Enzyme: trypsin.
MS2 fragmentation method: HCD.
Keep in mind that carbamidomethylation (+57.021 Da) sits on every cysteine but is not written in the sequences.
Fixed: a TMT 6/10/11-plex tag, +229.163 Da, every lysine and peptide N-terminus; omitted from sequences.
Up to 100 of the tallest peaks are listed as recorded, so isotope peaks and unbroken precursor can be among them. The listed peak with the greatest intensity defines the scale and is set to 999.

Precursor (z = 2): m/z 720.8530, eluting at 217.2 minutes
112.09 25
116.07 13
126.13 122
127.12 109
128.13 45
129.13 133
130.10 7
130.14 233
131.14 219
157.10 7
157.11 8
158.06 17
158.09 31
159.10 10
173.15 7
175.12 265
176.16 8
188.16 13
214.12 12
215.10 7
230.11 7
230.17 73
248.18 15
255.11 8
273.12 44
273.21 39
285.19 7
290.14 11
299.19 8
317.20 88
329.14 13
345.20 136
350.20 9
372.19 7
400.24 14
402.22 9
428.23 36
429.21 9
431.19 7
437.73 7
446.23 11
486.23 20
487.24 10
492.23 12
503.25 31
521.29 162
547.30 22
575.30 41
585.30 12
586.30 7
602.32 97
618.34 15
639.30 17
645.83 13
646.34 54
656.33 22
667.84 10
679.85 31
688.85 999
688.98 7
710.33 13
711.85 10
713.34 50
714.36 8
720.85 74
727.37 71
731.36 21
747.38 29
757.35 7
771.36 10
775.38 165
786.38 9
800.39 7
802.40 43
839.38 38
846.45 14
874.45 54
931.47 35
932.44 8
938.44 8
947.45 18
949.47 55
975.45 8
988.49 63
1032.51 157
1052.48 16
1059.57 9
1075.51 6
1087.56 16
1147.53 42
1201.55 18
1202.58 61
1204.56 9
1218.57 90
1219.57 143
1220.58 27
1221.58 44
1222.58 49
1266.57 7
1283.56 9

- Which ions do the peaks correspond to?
  175.12: y1, 290.14: y2, 446.23: y4, 503.25: y5, 602.32: y6, 731.36: y7, 802.40: y8, 949.47: y9, 345.20: b1, 492.23: b2, 639.30: b3, 710.33: b4, 839.38: b5, 938.44: b6, 1052.48: b8, 1266.57: b10, 157.11: y1-H2O, 158.09: y1-NH3, 273.12: y2-NH3, 372.19: y3-NH3, 429.21: y4-NH3, 486.23: y5-NH3, 585.30: y6-NH3, 931.47: y9-H2O, 932.44: y9-NH3, 1032.51: y10-CH4SO, 428.23: b2-CH4SO, 575.30: b3-CH4SO, 646.34: b4-CH4SO, 775.38: b5-CH4SO, 874.45: b6-CH4SO, 988.49: b8-CH4SO, 1087.56: b9-CH4SO, 1202.58: b10-CH4SO, 317.20: a1, 688.85: precursor-CH4SO²⁺, 711.85: precursor-H2O²⁺, 720.85: precursor²⁺, 214.12: int(VGG), 329.14: int(GGVD), 112.09: R-NH3 immonium, 230.17: cleaved tag, 126.13: reporter, 127.12: reporter, 128.13: reporter, 129.13: reporter, 130.14: reporter, 131.14: reporter, 586.30: y6-NH3 13C

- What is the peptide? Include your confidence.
  DM[Oxidation]FAEVGGVDR
How sure: confident

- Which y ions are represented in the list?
  y1, y2, y4, y5, y6, y7, y8 and y9.